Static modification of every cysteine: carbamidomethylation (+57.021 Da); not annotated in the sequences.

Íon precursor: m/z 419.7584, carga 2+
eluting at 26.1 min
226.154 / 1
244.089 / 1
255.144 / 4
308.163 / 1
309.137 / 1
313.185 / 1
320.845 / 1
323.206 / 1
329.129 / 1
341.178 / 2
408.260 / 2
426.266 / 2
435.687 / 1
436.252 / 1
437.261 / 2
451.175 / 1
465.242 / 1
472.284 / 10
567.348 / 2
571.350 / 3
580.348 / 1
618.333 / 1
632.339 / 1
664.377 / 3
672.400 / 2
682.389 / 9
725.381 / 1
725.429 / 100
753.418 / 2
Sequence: no reliable match
Observed mass: 837.502 Da

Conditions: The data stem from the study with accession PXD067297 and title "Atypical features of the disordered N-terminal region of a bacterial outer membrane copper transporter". Species: Caulobacter vibrioides NA1000. The sample: strain: NA1000; medium: PYE. The digestion used trypsin. MS/MS acquired on timsTOF Pro.